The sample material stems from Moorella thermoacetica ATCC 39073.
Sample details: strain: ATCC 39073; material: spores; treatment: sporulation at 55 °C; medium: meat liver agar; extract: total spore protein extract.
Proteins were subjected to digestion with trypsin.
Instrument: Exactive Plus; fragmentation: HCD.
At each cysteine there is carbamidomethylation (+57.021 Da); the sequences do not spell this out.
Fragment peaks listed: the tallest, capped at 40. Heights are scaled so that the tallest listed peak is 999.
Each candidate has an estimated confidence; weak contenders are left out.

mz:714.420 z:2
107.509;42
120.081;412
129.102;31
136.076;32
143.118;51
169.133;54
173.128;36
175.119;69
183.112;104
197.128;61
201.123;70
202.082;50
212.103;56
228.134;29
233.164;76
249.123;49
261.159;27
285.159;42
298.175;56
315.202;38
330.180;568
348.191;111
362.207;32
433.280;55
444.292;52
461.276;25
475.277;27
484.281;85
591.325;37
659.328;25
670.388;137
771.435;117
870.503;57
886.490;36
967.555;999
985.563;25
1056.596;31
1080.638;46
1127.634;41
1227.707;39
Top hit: VTFLPVTPEGLVR
Certainty: high, 99%
Formula: C67H110N16O18 | Theoretical neutral mass: 1426.8184 Da | Bonds covered: 8 of 12 | Neutral mass: 1426.825 Da
Annotation:
175.119  y1
444.292  y4
670.388  y6
771.435  y7
870.503  y8
967.555  y9
484.281  y9 2+
1080.638  y10
1227.707  y11
201.123  b2
348.191  b3
461.276  b4
475.277  y9-H2O 2+
183.112  b2-H2O
330.180  b3-H2O
173.128  a2
433.280  a4
169.133  internal PV-CO
197.128  internal PV
233.164  internal FL-CO
249.123  internal TF
261.159  internal FL
298.175  internal PVT
362.207  internal TFL
120.081  imm. F
Likely co-fragmented peptide: ATGIVDVENLAAVVKNPAAMR (3+, m/z 713.73): y6 659.328, y8 886.490, y9 985.563, y10 1056.596, y11 1127.634